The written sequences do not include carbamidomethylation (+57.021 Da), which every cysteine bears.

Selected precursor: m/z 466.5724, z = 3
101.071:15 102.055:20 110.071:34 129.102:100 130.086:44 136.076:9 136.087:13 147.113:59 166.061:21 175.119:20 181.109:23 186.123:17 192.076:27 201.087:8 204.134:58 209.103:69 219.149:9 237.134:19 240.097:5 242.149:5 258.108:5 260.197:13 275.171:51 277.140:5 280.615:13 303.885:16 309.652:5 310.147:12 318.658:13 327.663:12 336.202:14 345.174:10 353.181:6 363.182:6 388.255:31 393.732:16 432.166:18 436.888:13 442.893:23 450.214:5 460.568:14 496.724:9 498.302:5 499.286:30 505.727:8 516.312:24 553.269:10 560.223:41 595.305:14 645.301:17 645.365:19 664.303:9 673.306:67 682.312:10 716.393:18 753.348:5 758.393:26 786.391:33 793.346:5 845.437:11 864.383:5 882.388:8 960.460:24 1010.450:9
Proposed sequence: AHTKDEAEQLAGK
Est. probability: 99%
Alternative assignments: none close
Modified residues: none
Monoisotopic mass: 1396.6947 Da
Mass error: +0.5 ppm
Matched intensity: 63%
Bonds covered: 12 of 12
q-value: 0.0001
Protein match: Nesprin-1 (SYNE1, Q8NF91)
Species: Homo sapiens
Stretches of unproven order: none
Assignments: imm(Q) at 101.071 | imm(E) at 102.055 | imm(H) at 110.071 | y1-H2O at 129.102 | y1-NH3 at 130.086 | y1 at 147.113 | a2 at 181.109 | y2-H2O at 186.123 | internal EA at 201.087 | y2 at 204.134 | b2 at 209.103 | internal EQ-H2O at 240.097 | internal QL at 242.149 | internal EQ at 258.108 | y3 at 275.171 | b5++ at 277.140 | b3 at 310.147 | internal TKD at 345.174 | y4 at 388.255 | y12+++ at 442.893 | parent-H2O+++ at 460.568 | b9-H2O++ at 496.724 | y5-NH3 at 499.286 | b9++ at 505.727 | y5 at 516.312 | b5 at 553.269 | y11++ at 595.305 | b6-H2O at 664.303 | b6 at 682.312 | y7 at 716.393 | b7 at 753.348 | y8 at 845.437 | b8-H2O at 864.383 | b8 at 882.388 | y9 at 960.460 | b9 at 1010.450

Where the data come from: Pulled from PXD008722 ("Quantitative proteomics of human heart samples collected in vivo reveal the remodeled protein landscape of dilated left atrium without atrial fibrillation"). The sample under study is from Homo sapiens. Sample details: material: right atrium biopsy; clinical group: mitral valve regurgitation; fraction: 7. Digested with trypsin. Mass spectrometer Q Exactive, fragmentation HCD.